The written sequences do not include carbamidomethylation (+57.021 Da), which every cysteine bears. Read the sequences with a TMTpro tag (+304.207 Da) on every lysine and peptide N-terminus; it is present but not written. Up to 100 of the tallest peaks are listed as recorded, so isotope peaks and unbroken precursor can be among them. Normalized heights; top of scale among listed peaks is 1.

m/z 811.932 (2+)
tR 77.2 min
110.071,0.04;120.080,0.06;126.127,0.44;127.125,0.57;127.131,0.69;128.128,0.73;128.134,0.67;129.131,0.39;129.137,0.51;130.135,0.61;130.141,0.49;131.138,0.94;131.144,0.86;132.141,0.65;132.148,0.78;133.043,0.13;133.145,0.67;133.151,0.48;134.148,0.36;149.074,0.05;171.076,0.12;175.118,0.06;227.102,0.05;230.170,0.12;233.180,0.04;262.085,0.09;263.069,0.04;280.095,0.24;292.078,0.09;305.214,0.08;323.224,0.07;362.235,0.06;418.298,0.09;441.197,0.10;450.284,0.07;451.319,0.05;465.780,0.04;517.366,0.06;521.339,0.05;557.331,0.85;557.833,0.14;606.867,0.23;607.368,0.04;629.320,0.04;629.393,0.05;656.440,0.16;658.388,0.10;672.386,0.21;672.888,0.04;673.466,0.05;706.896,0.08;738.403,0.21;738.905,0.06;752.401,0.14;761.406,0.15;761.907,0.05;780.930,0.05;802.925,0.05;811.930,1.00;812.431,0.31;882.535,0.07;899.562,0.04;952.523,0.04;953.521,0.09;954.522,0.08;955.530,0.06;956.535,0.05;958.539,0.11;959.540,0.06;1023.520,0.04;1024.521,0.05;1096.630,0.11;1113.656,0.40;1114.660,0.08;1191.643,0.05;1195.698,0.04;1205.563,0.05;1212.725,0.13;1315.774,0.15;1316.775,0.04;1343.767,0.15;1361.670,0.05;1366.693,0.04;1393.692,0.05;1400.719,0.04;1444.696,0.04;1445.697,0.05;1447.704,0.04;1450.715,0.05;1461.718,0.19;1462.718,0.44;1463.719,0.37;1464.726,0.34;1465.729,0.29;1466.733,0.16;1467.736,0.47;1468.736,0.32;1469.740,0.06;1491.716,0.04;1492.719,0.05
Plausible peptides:
1. LVRPEVDVMCT (confidence 0.99)
Modifications: only the fixed ones; Formula: C63[13C]7H120N16[15N]2O21S2; Calculated mass: 1621.8492 Da; Intensity explained: 74%; Protein match: Albumin (ALB, P02768); Location: 139-149; Taxon: Homo sapiens
Ion assignments: 126.13 = reporter ion | 127.13 = reporter ion | 127.13 = reporter ion | 128.13 = reporter ion | 128.13 = reporter ion | 129.13 = reporter ion | 129.14 = reporter ion | 130.14 = reporter ion | 130.14 = reporter ion | 131.14 = reporter ion | 131.14 = reporter ion | 132.14 = reporter ion | 132.15 = reporter ion | 133.04 = imm C(cam) | 133.15 = reporter ion | 133.15 = reporter ion | 134.15 = reporter ion | 227.10 = internal-PE | 262.09 = y2-18 | 280.10 = y2 | 292.08 = internal-MC | 305.21 = cleaved tag | 418.30 = b1 | 441.20 = internal-PEVD | 450.28 = b5^2+ | 517.37 = b2 | 557.33 = b7^2+ | 557.83 = b7^2+ isotope | 606.87 = b8^2+ | 607.37 = b8^2+ isotope | 656.44 = b3-17 | 672.39 = b9^2+ | 672.89 = b9^2+ isotope | 673.47 = b3 | 752.40 = b10^2+ | 802.93 = prec-18^2+ | 811.93 = prec^2+ | 812.43 = prec^2+ isotope | 882.54 = b5-17 | 899.56 = b5 | 1096.63 = b7-17 | 1113.66 = b7 | 1114.66 = b7 isotope | 1195.70 = b8-17 | 1205.56 = y10 | 1212.73 = b8 | 1315.77 = a9 | 1316.78 = a9 isotope | 1343.77 = b9

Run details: Sample origin: Homo sapiens. Proteolytic enzyme: trypsin. How were the spectra acquired? On Orbitrap Exploris 480, using HCD.